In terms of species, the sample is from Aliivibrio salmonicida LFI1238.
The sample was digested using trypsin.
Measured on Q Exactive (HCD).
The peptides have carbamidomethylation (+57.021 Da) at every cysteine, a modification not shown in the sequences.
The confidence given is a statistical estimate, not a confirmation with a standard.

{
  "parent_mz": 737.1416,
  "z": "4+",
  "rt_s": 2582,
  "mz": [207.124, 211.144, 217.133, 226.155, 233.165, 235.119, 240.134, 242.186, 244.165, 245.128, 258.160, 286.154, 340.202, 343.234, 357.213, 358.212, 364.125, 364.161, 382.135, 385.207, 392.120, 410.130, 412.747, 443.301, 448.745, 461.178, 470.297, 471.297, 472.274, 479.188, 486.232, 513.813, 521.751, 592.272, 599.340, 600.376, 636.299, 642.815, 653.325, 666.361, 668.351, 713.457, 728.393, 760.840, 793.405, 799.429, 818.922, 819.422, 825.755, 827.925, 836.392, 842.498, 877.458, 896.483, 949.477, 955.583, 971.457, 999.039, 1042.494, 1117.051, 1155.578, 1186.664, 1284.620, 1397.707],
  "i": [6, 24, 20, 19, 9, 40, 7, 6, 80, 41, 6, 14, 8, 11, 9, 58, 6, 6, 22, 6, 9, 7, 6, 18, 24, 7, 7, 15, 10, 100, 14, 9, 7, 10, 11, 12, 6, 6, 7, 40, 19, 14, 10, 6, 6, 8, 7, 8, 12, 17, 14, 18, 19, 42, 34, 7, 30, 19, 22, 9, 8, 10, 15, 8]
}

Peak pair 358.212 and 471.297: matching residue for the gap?
Difference 113.085, in line with leucine or isoleucine (L/I) (residue mass 113.084).

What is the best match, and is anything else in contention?
LPFIPHEDPRIWDSTDALELKEVPK - very strong

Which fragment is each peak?
y2 244.165
y3 343.234
y4 472.274
y5 600.376
y6 713.457
y7 842.498
y8 955.583
y9²⁺ 513.813
y17²⁺ 999.039
y17³⁺ 666.361
y20³⁺ 793.405
y21³⁺ 825.755
b2 211.144
b3 358.212
b4 471.297
b8 949.477
b19²⁺ 1117.051
y2-H2O 226.155
y7-H2O²⁺ 412.747
b3-H2O 340.202
a4 443.301
internal-KEV 357.213
internal-HED-H2O 364.125
internal-PHE 364.161
internal-HED 382.135
internal-LKEV 470.297
internal-PHED 479.188
internal-PRIWD 668.351

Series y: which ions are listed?
y2, y3, y4, y5, y6, y7, y8, y9, y17, y20 and y21.

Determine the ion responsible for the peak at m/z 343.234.
Peak m/z 343.234 -> y3: the last 3 residues (VPK), charge 1+.

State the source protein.
Dihydrolipoyl dehydrogenase (lpdA, B6ELF5), residues 152 to 176.